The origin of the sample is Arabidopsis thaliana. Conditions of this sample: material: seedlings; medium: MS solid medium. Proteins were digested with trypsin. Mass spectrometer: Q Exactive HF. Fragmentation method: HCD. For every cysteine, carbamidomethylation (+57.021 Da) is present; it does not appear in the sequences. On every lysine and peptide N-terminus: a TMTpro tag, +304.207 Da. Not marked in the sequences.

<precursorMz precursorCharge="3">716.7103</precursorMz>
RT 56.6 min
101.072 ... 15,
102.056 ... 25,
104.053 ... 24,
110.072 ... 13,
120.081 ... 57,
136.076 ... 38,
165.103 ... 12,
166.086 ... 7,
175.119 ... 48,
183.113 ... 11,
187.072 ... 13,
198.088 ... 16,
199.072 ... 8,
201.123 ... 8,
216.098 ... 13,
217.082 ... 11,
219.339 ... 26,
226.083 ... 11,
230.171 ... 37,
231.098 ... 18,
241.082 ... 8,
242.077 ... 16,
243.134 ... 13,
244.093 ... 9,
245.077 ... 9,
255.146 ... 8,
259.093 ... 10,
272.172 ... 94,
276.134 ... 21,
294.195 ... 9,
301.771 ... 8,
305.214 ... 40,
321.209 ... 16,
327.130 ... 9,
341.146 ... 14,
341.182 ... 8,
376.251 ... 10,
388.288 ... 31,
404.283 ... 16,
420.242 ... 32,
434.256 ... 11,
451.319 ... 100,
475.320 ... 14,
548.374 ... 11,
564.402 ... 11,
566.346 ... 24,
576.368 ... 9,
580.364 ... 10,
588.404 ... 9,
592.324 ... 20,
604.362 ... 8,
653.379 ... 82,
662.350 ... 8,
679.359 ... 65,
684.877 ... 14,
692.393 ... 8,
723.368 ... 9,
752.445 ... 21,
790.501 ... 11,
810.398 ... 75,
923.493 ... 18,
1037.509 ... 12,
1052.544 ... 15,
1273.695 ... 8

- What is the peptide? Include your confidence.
  N[Deamidated]STAMLEENTVSDK
Match confidence: highly likely

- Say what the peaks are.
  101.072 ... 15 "?",
102.056 ... 25 "immonium E",
104.053 ... 24 "immonium M",
110.072 ... 13 "?",
120.081 ... 57 "?",
136.076 ... 38 "?",
165.103 ... 12 "?",
166.086 ... 7 "?",
175.119 ... 48 "?",
183.113 ... 11 "?",
187.072 ... 13 "?",
198.088 ... 16 "?",
199.072 ... 8 "?",
201.123 ... 8 "?",
216.098 ... 13 "?",
217.082 ... 11 "?",
219.339 ... 26 "?",
226.083 ... 11 "?",
230.171 ... 37 "?",
231.098 ... 18 "?",
241.082 ... 8 "?",
242.077 ... 16 "?",
243.134 ... 13 "?",
244.093 ... 9 "?",
245.077 ... 9 "?",
255.146 ... 8 "?",
259.093 ... 10 "?",
272.172 ... 94 "?",
276.134 ... 21 "?",
294.195 ... 9 "?",
301.771 ... 8 "?",
305.214 ... 40 "cleaved tag",
321.209 ... 16 "?",
327.130 ... 9 "?",
341.146 ... 14 "?",
341.182 ... 8 "?",
376.251 ... 10 "?",
388.288 ... 31 "?",
404.283 ... 16 "?",
420.242 ... 32 "b1",
434.256 ... 11 "?",
451.319 ... 100 "y1",
475.320 ... 14 "?",
548.374 ... 11 "?",
564.402 ... 11 "?",
566.346 ... 24 "y2",
576.368 ... 9 "?",
580.364 ... 10 "?",
588.404 ... 9 "?",
592.324 ... 20 "?",
604.362 ... 8 "?",
653.379 ... 82 "y3",
662.350 ... 8 "?",
679.359 ... 65 "b4",
684.877 ... 14 "?",
692.393 ... 8 "?",
723.368 ... 9 "?",
752.445 ... 21 "y4",
790.501 ... 11 "?",
810.398 ... 75 "b5",
923.493 ... 18 "?",
1037.509 ... 12 "?",
1052.544 ... 15 "?",
1273.695 ... 8 "?"

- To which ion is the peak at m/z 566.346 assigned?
  That peak, m/z 566.346, is y2: the last 2 residues (DK), charge 1+.